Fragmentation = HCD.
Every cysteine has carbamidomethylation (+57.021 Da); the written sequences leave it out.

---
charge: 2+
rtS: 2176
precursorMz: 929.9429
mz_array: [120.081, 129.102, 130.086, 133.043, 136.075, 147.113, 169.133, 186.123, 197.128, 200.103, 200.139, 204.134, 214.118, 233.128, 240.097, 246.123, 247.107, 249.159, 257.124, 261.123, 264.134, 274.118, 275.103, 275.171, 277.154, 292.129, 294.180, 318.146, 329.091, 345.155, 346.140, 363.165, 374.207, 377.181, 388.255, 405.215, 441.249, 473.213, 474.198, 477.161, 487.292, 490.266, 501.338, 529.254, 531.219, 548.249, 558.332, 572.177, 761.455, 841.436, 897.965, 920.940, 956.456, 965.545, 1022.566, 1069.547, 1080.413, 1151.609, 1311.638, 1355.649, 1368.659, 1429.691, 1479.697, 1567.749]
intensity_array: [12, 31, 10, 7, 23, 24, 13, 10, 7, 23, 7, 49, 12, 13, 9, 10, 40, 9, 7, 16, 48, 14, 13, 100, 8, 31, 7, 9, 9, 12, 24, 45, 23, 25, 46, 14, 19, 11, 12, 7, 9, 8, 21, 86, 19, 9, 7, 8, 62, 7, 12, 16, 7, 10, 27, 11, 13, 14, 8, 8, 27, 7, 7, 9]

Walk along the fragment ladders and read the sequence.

For precursor m/z 929.9429 and charge 2+: neutral mass 1857.871 Da.

Stepping through the y ions from the C-terminus, beginning from water plus a proton (19.018):
y1 147.113: +128.095 = K
y2 204.134: +57.021 = G
y3 275.171: +71.037 = A
y4 388.255: +113.084 = L/I
y5 501.338: +113.083 = L/I
y7 761.455: +260.117 = perhaps L/I + M(+15.99), or P + Y (order unknown)
y9 965.545: +204.090 = perhaps F + G (order unknown)
y10 1022.566: +57.021 = G
y11 1151.609: +129.043 = E
y12 1311.638: +160.029 = C(+57.02)
y13 1368.659: +57.021 = G
y15 1567.749: +199.090 = perhaps A + Q (order unknown)
The gap from the last y ion to the whole peptide (MH+) is 291.13, which corresponds to perhaps Q + Y (order unknown)

In the b series, reading runs from the N-terminus and begins at a proton (1.007):
b2 292.129: +291.122 = perhaps Q + Y (order unknown)
b3 363.165: +71.036 = A
b5 548.249: +185.084 = perhaps A + N, or G + Q (order unknown)

The complement of y 1368.659 lies 128.06 from b 363.165: Q

Putting the steps together: (291.122 Da)AQGCEG(204.090 Da)(260.117 Da)LLAGK. This is not a full sequence. Any L could be I.

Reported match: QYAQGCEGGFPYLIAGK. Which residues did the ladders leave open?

Gap 291.122 -> QY (291.122)
Gap 204.090 -> GF (204.090)
Gap 260.117 -> PY (260.116)
Its calculated mass is 1857.872 Da, and the precursor gives 1857.871.

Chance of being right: 0.99
Explained peaks: y1 (147.113), y2 (204.134), y3 (275.171), y4 (388.255), y5 (501.338), y7 (761.455), y9 (965.545), y10 (1022.566), y11 (1151.609), y12 (1311.638), y13 (1368.659), y15 (1567.749), b2 (292.129), b3 (363.165), b5 (548.249), y1-H2O (129.102), y1-NH3 (130.086), y2-H2O (186.123), y14-NH3 (1479.697), b2-H2O (274.118), b2-NH3 (275.103), b3-H2O (345.155), b3-NH3 (346.140), b4-H2O (473.213), b4-NH3 (474.198), b5-NH3 (531.219), b10-H2O (1080.413), a2 (264.134), p-H2O^2 (920.940), int AQ (200.103), int PY-CO (233.128), int YL-CO (249.159), int AQG (257.124), int PY (261.123), int YL (277.154), int PYL (374.207), int PYLI (487.292), immonium F (120.081), immonium C(cam) (133.043), immonium Y (136.075)